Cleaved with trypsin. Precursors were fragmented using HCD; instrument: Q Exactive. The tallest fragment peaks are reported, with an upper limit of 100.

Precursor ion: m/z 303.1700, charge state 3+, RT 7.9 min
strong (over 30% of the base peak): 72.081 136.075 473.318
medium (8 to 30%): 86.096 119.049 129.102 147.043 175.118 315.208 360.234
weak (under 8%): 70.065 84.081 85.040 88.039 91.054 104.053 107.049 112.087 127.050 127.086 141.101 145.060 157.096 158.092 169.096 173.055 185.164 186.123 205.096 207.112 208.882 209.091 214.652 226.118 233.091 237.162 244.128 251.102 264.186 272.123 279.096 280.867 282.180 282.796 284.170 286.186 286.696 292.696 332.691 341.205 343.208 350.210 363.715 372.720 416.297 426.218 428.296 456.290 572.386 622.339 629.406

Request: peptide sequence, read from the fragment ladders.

Precursor neutral mass is 906.488 Da (m/z 303.1700, charge state 3+).

y ions in order from the C-terminus, measured from water plus a proton (19.018):
y1 175.118: +156.100 = R
y2 360.234: +185.116 = K(+57.02)
y3 473.318: +113.084 = L/I
y4 572.386: +99.068 = V
y5 629.406: +57.020 = G
From the last y ion to the intact peptide (MH+): 278.09 = a mass that would fit D + Y, or F + M, or M + M(+15.99)

So far the sequence reads [gap 278.09]GVLK(cam)R, with masses in place of the unread parts. L is written for L/I.

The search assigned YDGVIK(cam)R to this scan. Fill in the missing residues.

The gap of 278.09 is YD, calculated 278.090.
Total: 906.492 Da calculated, 906.488 Da from the precursor.

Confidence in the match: good, 90%
Interpreted peaks: y1 = 175.118, y2 = 360.234, y3 = 473.318, y3^2+ = 237.162, y4 = 572.386, y4^2+ = 286.696, y5 = 629.406, y5^2+ = 315.208, y6^2+ = 372.720, b2 = 279.096, y1-NH3 = 158.092, y2-NH3 = 343.208, y3-NH3 = 456.290, y6-H2O^2+ = 363.715, a2 = 251.102, int(GV-CO) = 129.102, int(DG-CO) = 145.060, int(GV) = 157.096, int(DG) = 173.055, int(DGV) = 272.123, immonium V = 72.081, immonium L/I = 86.096, immonium D = 88.039, immonium R-NH3 = 112.087, immonium Y = 136.075